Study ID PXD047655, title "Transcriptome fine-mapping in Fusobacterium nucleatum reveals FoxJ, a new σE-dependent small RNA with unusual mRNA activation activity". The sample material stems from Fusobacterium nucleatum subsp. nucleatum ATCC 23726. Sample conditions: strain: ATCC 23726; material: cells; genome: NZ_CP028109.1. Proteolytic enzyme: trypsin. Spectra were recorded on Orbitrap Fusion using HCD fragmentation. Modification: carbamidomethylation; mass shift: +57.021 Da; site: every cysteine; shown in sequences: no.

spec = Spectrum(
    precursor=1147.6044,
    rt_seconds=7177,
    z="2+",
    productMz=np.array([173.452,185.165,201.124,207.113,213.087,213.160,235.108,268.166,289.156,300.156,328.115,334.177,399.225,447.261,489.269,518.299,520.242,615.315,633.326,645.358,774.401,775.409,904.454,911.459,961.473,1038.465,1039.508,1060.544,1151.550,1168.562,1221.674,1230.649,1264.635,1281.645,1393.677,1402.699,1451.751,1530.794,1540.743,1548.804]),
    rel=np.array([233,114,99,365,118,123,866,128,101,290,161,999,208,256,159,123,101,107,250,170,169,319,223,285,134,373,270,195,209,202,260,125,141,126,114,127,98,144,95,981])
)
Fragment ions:
- y_5, 489.269
- y_7, 645.358
- y_8, 774.401
- y_9, 911.459
- y_12, 1168.562
- y_13, 1281.645
- y_15, 1451.751
- y_16, 1548.804
- b_2, 235.108
- b_3, 334.177
- b_4, 447.261
- b_5, 518.299
- b_6, 633.326
- y_16-18, 1530.794
- b_6-18, 615.315
- a_2, 207.113
- int. VI-28, 185.165
- int. VI, 213.160
- int. IPG, 268.166
- int. IAD, 300.156
- int. VIAD, 399.225
Potential peptides:
#1 SFVIADIPGLIEGAHEGVGLGDK	0.99
Mods: none | Formula: C103H164N26O33 | Calculated monoisotopic mass: 2293.1954 Da | Error: -0.5 ppm | Explained intensity: 64% | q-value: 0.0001 | Species: Fusobacterium nucleatum | Precursor neutral mass: 2293.194 Da | Order not fixed by the main ion series: S1-F2, G9-L10, E12-A14, G17-V18, G19-K23